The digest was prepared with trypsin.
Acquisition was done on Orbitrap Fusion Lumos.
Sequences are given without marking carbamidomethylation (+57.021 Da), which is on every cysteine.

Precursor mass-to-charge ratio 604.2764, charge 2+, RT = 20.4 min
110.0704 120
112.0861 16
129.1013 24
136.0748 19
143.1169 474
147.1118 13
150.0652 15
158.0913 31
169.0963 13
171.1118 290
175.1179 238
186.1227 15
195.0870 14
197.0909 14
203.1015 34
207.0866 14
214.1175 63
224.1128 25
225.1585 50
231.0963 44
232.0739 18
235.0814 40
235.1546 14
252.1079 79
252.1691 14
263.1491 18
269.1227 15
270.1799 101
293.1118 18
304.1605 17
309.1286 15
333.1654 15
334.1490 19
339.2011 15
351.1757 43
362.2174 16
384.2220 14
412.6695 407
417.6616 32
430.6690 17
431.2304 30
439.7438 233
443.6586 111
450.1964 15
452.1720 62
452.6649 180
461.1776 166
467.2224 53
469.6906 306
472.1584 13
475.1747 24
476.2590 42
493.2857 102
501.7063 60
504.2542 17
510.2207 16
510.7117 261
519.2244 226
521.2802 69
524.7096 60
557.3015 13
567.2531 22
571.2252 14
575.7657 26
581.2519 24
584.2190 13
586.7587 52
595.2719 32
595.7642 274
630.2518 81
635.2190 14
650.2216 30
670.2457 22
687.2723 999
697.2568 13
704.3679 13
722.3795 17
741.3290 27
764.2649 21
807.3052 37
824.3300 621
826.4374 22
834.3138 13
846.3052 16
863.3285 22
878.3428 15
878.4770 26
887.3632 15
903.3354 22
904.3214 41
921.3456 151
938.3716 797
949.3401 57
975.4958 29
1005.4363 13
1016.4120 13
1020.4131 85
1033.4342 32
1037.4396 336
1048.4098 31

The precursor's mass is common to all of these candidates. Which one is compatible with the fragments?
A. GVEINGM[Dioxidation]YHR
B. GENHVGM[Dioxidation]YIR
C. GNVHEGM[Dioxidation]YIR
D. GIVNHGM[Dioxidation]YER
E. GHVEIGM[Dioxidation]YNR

D, that is, GIVNHGM[Dioxidation]YER.

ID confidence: 90%
Assignments: 110.0704 -> imm. H, 112.0861 -> imm. R-NH3, 136.0748 -> imm. Y, 143.1169 -> a2, 158.0913 -> y1-NH3, 171.1118 -> b2, 175.1179 -> y1, 186.1227 -> VN-CO internal, 195.0870 -> HG internal, 214.1175 -> VN internal, 224.1128 -> NH-CO internal, 252.1079 -> NH internal, 252.1691 -> b3-H2O, 270.1799 -> b3, 293.1118 -> YE internal, 304.1605 -> y2, 309.1286 -> NHG internal, 351.1757 -> VNH internal, 384.2220 -> b4, 412.6695 -> y6^2+, 450.1964 -> y3-NH3, 461.1776 -> y7-NH3^2+, 467.2224 -> y3, 469.6906 -> y7^2+, 472.1584 -> NHGM[Dioxidation] internal, 493.2857 -> a5, 504.2542 -> b5-NH3, 510.2207 -> y8-H2O^2+, 510.7117 -> y8-NH3^2+, 519.2244 -> y8^2+, 521.2802 -> b5, 567.2531 -> y9-NH3^2+, 575.7657 -> y9^2+, 595.2719 -> prec-H2O^2+, 595.7642 -> prec-NH3^2+, 630.2518 -> y4, 670.2457 -> y5-NH3, 687.2723 -> y5, 741.3290 -> b7, 807.3052 -> y6-NH3, 824.3300 -> y6, 887.3632 -> b8-NH3, 921.3456 -> y7-NH3, 938.3716 -> y7, 1005.4363 -> a9, 1016.4120 -> b9-NH3, 1020.4131 -> y8-NH3, 1033.4342 -> b9, 1037.4396 -> y8